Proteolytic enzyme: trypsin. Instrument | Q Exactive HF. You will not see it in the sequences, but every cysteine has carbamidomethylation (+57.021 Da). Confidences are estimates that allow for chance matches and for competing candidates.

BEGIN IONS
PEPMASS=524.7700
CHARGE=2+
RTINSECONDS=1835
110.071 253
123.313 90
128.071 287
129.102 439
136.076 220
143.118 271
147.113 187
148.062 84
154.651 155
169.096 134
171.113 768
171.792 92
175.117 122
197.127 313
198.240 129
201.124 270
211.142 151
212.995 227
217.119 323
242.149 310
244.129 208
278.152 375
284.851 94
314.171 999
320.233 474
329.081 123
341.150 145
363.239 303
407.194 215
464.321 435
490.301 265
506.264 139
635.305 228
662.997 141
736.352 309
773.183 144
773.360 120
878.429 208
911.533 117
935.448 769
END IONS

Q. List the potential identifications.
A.
1. IGAATEVEMK	99%

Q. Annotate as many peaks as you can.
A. y1-H2O (129.10), a2 (143.12), y1 (147.11), b2 (171.11), b3 (242.15), internal AAT (244.13), y2 (278.15), y3 (407.19), y4 (506.26), y5 (635.31), y6 (736.35), y8 (878.43), y9 (935.45)

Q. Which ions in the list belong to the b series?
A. b2 and b3.

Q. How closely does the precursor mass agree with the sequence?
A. Taking 524.7708 as the calculated m/z, the error equals -1.5 ppm.